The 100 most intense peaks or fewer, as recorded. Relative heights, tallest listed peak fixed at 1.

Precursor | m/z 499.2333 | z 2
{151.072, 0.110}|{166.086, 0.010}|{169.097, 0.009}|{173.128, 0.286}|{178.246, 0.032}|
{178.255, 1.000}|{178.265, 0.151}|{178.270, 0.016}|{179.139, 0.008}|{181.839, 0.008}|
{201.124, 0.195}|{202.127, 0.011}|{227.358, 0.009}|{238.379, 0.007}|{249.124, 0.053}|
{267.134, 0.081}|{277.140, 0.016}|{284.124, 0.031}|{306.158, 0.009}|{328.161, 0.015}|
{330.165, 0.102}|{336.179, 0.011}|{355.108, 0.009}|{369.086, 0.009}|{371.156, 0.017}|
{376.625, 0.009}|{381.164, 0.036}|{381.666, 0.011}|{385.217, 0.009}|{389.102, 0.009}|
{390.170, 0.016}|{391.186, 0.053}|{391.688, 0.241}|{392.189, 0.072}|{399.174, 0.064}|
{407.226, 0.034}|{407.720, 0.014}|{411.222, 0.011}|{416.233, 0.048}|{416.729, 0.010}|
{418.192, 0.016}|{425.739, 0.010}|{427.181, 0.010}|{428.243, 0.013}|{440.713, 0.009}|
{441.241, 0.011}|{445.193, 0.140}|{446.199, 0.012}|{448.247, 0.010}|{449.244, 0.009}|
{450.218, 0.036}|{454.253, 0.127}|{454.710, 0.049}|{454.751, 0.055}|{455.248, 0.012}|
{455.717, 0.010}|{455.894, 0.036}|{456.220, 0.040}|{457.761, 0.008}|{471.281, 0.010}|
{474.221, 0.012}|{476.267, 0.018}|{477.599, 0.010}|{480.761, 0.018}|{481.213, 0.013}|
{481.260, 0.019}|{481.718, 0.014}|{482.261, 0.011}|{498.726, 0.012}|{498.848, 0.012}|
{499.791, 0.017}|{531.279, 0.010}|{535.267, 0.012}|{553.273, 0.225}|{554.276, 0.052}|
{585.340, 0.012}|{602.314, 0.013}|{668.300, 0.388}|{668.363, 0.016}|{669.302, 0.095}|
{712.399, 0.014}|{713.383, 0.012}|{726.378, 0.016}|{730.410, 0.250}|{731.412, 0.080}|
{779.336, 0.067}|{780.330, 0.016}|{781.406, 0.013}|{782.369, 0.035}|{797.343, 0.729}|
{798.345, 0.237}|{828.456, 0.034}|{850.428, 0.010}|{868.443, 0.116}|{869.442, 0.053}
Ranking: {"SLEDPQTHA": "firm"}
PTMs: none
Chemical formula: C41H64N12O17
Bonds covered: 6 of 8
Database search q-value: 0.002
Protein match: Heat shock protein HSP 90-alpha (HSP90AA1, P07900)
Residues: 677-685
Species: Homo sapiens
Precursor neutral mass: 996.452 Da
Residues whose order the peaks leave open: S1-L2, T7-H8
Marked peaks:
- a2+, 173.128
- b2+, 201.124
- b2+ iso1, 202.127
- y5++, 277.140
- y3+, 328.161
- b3+, 330.165
- y7-H2O++, 390.170
- y7++, 399.174
- b4-H2O+, 427.181
- b4+, 445.193
- b4+ iso1, 446.199
- b8++, 454.710
- y4+, 456.220
- y5-H2O+, 535.267
- y5+, 553.273
- y5+ iso1, 554.276
- y6+, 668.300
- y6+ iso1, 669.302
- y7-H2O+, 779.336
- y7+, 797.343
- y7+ iso1, 798.345
Apparently also in the isolation window: KSSDIAKTF (2+), giving y1+ 166.086, y2+ 267.134, b4+ 418.192, b5+ 531.279, b6+ 602.314, b7+ 730.410, y7+ 781.406, y8+ 868.443

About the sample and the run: Species of origin: Homo sapiens. Experimental condition: material: brain tumor tissue; clinical group: medulloblastoma; extract: HLA class I immunoprecipitation (W6/32). Data were acquired on peptides that had not been treated with a protease. Fragmentation was carried out by CID, with Orbitrap Fusion Lumos as the instrument.